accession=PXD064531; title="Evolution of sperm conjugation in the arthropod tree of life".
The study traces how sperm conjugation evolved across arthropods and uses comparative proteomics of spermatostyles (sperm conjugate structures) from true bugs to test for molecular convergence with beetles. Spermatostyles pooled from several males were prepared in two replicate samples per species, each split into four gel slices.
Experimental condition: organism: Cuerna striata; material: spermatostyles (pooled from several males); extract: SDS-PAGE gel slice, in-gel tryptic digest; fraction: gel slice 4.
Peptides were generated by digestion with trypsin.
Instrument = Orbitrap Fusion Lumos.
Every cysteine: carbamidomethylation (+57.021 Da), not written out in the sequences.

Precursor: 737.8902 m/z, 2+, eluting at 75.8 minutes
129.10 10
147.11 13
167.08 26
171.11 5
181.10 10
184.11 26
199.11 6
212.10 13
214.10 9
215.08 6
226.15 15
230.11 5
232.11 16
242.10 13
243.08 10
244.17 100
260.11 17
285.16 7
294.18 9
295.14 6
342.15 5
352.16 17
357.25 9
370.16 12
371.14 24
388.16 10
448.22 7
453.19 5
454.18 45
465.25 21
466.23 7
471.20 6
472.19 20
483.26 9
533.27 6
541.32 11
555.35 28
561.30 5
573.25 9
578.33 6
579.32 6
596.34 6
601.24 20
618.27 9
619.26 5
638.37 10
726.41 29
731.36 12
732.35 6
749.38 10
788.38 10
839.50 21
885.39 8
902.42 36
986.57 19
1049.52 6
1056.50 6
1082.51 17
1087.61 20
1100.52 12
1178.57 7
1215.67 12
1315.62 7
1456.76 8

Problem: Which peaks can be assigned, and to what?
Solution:
y1: 147.11
y2: 244.17
y3: 357.25
y5: 555.35
y7: 726.41
y8: 839.50
y9: 986.57
y10: 1087.61
y11: 1215.67
b2: 260.11
b3: 388.16
y1-H2O: 129.10
y2-H2O: 226.15
b2-H2O: 242.10
b2-NH3: 243.08
b3-NH3: 371.14
b4-H2O: 471.20
b4-NH3: 472.19
b5-H2O: 618.27
b5-NH3: 619.26
b6-H2O: 731.36
b7-H2O: 788.38
b8-H2O: 902.42
b10-H2O: 1100.52
a2: 232.11
int. LG: 171.11
int. PT-H2O: 181.10
int. NP-CO: 184.11
int. PT: 199.11
int. NP: 212.10
int. QT: 230.11
int. LGN: 285.16

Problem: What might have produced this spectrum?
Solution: QMQTFLGNPTIPK (99%)